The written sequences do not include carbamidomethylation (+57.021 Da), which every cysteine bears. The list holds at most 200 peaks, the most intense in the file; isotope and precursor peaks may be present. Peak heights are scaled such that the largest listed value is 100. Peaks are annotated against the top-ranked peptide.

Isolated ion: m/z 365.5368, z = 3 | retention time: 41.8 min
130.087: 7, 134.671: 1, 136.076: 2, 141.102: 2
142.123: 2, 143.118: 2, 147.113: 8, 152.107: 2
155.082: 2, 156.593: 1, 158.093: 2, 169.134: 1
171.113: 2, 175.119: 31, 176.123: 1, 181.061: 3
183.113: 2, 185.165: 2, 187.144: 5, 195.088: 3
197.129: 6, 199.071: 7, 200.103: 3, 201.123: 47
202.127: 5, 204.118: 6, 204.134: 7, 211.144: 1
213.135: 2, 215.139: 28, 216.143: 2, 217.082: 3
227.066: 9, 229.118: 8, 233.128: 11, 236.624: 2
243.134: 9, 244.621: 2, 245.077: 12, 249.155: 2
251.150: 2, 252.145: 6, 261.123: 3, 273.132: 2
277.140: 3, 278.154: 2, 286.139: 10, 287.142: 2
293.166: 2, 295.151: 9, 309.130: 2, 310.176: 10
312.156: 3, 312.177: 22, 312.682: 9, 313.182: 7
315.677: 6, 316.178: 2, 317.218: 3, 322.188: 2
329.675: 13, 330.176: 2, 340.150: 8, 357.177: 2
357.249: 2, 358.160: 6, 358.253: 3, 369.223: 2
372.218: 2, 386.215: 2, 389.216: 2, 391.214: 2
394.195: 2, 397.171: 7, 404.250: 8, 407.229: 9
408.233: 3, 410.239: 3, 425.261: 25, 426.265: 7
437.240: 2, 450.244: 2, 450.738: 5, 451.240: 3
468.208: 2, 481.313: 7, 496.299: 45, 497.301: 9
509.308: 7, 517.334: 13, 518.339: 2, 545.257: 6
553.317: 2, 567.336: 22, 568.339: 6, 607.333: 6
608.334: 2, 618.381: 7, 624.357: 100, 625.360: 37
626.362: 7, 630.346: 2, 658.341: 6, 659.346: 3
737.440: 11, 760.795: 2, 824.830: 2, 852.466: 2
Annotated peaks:
ion	m/z
y6+	624.357
internal DL-CO	201.123
y4+	496.299
y6+ isotope	625.360
y1+	175.119
a2+	215.139
y3+	425.261
y2+	312.177
y5+	567.336
internal ED	245.077
y7+	737.440
internal DLG	286.139
internal ED-H2O	227.066
y4+ isotope	497.301
y2-NH3+	295.151
b2+	243.134
internal DL	229.118
b3-H2O+	340.150
y3+ isotope	426.265
y6+ 2nd isotope	626.362
y2+ isotope	313.182
b3+	358.160
y5+ isotope	568.339
y6-NH3+	607.333
internal DL-CO isotope	202.127
internal GAA	200.103
internal ED-CO	217.082
y8+	852.466
internal DLG isotope	287.142
internal LH	251.150
y1-NH3+	158.093
y6-NH3+ isotope	608.334
internal LG-CO	143.118
a2+ isotope	216.143
y7++	369.223
internal LG	171.113
y3++	213.135
internal DLGA	357.177
internal ALH	322.188
y2++	156.593
y1+ isotope	176.123
Likeliest peptide: LEDLGAALHR - confident, 99%
Modifications: none
Formula: C47H79N15O15
Theoretical neutral mass: 1093.5880 Da
Share of listed intensity explained: 66%
Cleavages seen: 8 of 9
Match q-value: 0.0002
Taxon: Mus musculus
Measured neutral mass: 1093.589 Da
Order not fixed by the main ion series: L1-E2

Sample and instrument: Organism: Mus musculus. The sample: material: soleus muscle fiber sarcoplasm, laser-microdissected; extract: tryptic digest. Proteolysis was carried out with trypsin. What were the spectra measured on? Q Exactive.